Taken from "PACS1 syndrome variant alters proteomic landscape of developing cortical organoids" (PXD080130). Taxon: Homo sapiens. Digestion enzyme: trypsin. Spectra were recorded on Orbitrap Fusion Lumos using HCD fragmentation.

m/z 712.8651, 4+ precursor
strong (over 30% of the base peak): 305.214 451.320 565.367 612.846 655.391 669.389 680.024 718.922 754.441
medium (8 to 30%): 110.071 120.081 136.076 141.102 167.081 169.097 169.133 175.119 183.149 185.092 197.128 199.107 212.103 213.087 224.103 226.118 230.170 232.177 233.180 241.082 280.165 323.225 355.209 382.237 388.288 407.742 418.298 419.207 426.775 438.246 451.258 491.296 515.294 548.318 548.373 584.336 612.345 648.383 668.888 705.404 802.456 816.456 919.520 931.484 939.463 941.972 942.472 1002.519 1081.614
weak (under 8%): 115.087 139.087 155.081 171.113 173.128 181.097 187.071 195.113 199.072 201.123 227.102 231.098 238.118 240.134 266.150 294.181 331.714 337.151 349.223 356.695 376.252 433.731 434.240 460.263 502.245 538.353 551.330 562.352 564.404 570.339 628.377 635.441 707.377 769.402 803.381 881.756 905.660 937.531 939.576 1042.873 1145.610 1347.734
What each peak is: y1 +R at 175.12 | y3 +PM(ox) at 419.21 | b2 2+ +(tmtpro)-K(tmtpro)D at 426.78 | b3 2+ +E at 491.30 | b4 2+ +W at 584.34 | b5 2+ +G at 612.85 | b6 2+ +L at 669.39 | b7 2+ +V at 718.92 | b8 2+ +A at 754.44 | y3-CH4SO at 355.21 | y4-H3PO4 at 502.25 | y6-H3PO4 2+ at 356.70 | y7-H3PO4 at 769.40 | y7-CH4SO at 803.38 | y8-H3PO4 2+ at 433.73 | whole tag at 305.21
Sequence: (tmtpro)-K(tmtpro)DEWGLVAPIS(ph)PGPLT(ph)PM(ox)R (99%)
Modified residues: a TMTpro tag on the N-terminus, a TMTpro tag on K1, phosphorylation on S11, phosphorylation on T16 and oxidation on M18
Molecular formula: C110[13C]14H202N26[15N]4O39P2S
Theoretical neutral mass: 2847.4293 Da
Error: +0.7 ppm
Matched intensity: 29%
Protein: Microtubule-associated protein 2 (MAP2, P11137)
Position in protein: 275-293